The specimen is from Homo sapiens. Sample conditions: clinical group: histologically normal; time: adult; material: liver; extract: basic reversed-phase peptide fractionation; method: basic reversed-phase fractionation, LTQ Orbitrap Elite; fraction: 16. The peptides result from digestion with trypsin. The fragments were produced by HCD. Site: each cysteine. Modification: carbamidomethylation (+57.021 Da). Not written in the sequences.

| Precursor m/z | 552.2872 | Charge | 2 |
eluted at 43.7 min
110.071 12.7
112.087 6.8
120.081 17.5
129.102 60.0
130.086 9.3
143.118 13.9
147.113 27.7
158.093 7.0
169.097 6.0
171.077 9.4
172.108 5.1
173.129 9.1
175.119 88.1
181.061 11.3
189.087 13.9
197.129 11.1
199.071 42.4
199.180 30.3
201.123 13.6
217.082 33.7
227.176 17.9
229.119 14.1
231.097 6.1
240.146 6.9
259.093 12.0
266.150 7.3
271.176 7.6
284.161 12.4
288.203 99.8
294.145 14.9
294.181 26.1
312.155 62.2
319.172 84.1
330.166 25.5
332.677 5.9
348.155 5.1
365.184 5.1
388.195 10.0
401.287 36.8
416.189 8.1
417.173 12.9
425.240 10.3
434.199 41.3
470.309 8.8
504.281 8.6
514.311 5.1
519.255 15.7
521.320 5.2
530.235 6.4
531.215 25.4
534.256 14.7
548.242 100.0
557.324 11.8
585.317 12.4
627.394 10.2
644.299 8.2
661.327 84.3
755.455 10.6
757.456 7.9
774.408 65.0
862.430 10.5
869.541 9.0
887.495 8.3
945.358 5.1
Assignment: ESILINN(+0.98)GSR (confidence 0.99)
Mods: deamidation on N7 | Calculated mass: 1102.5619 Da | Share of listed intensity explained: 58% | Bonds covered: 7 of 9 | Protein: Transmembrane protein 120A (TMEM120A, Q9BXJ8) | Position in protein: 179-188 | Taxon: Homo sapiens | Residues whose order the peaks leave open: E1-S2, G8-S9
Identified fragments: 112.087 is Imm-R-NH3; 158.093 is y1-NH3; 173.129 is int SI-CO; 175.119 is y1; 189.087 is a2; 199.071 is b2-H2O; 199.180 is int IL-CO; 201.123 is int SI; 217.082 is b2; 227.176 is int IL; 312.155 is b3-H2O; 319.172 is y3; 330.166 is b3; 416.189 is y4-H2O; 417.173 is y4-NH3; 425.240 is b4-H2O; 434.199 is y4; 530.235 is y5-H2O; 531.215 is y5-NH3; 548.242 is y5; 644.299 is y6-NH3; 661.327 is y6; 774.408 is y7; 887.495 is y8